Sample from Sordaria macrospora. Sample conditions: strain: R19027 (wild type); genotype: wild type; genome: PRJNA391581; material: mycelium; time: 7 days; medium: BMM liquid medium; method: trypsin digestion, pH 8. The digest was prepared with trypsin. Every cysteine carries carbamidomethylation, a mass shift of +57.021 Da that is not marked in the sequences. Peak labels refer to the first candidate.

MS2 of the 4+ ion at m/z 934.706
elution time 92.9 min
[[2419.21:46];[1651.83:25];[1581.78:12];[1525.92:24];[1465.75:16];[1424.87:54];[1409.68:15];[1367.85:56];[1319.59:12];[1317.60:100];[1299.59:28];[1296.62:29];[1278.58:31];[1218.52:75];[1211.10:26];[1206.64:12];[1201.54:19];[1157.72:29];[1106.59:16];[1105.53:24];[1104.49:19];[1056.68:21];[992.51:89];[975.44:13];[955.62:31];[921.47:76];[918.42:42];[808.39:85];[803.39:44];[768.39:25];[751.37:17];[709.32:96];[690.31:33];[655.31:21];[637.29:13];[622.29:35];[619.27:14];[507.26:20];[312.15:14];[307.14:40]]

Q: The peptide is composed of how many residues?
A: 37 residues in total.

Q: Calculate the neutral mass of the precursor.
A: 3734.795 Da, from (m/z − 1.00728) × 4.

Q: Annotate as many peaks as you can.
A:
y(2) +CK: 307.14
y(4) +TV: 507.26
y(5) +D: 622.29
y(6) +S: 709.32
y(7) +V: 808.39
y(8) +L: 921.47
y(9) +A: 992.51
y(11) +TL: 1206.64
y(14) +TGT: 1465.75
y(16) +AD: 1651.83
y(24): 2419.21
b(6): 619.27
b(7) +A: 690.31
b(8) +I: 803.39
b(9) +N[Deamidated]: 918.42
b(10) +G: 975.44
b(11) +E: 1104.49
b(12) +N: 1218.52
b(13) +V: 1317.60
b(13)-H2O: 1299.59
int. PVD: 312.15

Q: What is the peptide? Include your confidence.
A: FPSESAAIN[Deamidated]GENVPVDGNTAIADTGTTLALVSDTVCK
Match confidence: very high

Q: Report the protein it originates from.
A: Peptidase A1 domain-containing protein (SMACR_07843, A0A8S8ZLD4), residues 312 to 348.

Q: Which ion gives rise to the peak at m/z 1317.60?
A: m/z 1317.60 is b(13): the first 13 residues (FPSESAAINGENV), charge 1+.

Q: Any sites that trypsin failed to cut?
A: No, none.